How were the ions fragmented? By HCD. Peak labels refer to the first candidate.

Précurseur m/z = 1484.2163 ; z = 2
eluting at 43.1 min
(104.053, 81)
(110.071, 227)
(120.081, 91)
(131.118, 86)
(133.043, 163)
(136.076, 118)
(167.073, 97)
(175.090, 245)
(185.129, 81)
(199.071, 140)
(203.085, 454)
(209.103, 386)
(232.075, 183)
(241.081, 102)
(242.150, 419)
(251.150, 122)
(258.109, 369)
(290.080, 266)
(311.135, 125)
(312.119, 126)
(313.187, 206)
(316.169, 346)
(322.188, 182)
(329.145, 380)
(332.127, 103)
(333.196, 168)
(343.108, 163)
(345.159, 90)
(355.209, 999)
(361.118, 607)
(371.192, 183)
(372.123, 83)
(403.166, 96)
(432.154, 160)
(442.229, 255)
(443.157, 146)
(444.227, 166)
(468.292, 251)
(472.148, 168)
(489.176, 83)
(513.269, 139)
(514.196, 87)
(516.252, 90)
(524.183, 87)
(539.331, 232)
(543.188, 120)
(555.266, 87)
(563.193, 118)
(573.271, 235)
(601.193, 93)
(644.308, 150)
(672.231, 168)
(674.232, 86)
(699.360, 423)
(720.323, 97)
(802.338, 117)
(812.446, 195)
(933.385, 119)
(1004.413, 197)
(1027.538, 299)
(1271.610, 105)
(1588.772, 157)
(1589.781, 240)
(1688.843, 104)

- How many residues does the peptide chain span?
  26 amino acid residues.

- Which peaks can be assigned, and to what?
  y3 355.21
y4 468.29
y5 539.33
y6 699.36
y7 812.45
y9 1027.54
y11 1271.61
y14 1588.77
b2 203.09
b3 316.17
b4 444.23
b5 573.27
b6 644.31
b8 933.39
b9 1004.41
b5-H2O 555.27
a2 175.09
int. AL 185.13
int. HA 209.10
int. AC[Carbamidomethyl] 232.08
int. LQ 242.15
int. IH 251.15
int. QE 258.11
int. C[Carbamidomethyl]E 290.08
int. QEA-H2O 311.14
int. ALQ 313.19
int. AIH 322.19
int. QEA 329.15
int. EAC[Carbamidomethyl]-H2O 343.11
int. LC[Carbamidomethyl]A 345.16
int. EAC[Carbamidomethyl] 361.12
int. LQE 371.19
int. AC[Carbamidomethyl]EA 432.15
int. ALQE 442.23
int. QEAC[Carbamidomethyl] 489.18
int. C[Carbamidomethyl]EAY 524.18
Imm-M 104.05
Imm-H 110.07
Imm-F 120.08
Imm-C(cam) 133.04
Imm-Y 136.08
y14 iso1 1589.78

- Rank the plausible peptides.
  MALQEAC[Carbamidomethyl]EAYLVGLFEDTNLC[Carbamidomethyl]AIHAK (99%)

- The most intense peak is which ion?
  The ion at m/z 355.209 is y3, corresponding to the last 3 residues (HAK), charge 1+.

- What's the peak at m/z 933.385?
  The identity of the m/z 933.385 peak is b8: the first 8 residues (MALQEACE), charge 1+.

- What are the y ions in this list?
  y3, y4, y5, y6, y7, y9, y11 and y14.

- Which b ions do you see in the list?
  b2, b3, b4, b5, b6, b8 and b9.